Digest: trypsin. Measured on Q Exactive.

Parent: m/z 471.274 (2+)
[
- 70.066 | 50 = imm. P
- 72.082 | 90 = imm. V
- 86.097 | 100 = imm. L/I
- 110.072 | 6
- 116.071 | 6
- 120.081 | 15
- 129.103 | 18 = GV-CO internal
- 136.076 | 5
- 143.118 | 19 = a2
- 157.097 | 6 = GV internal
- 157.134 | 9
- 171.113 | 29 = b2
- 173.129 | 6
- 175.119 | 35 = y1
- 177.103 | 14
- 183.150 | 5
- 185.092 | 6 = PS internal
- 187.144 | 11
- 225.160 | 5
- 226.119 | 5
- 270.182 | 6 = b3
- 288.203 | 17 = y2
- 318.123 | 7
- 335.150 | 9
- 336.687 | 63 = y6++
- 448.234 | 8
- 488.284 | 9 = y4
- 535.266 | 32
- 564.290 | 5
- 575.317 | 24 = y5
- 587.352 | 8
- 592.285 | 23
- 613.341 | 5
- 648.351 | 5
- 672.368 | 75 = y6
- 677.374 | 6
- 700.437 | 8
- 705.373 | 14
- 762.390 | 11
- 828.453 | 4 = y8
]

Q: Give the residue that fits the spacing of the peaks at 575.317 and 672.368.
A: Gap: 97.051 | Match: proline (P) | Residue mass: 97.053

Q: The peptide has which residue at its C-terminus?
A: Arginine, i.e. R.

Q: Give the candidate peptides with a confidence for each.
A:
1) LGVPSAEIR - 99%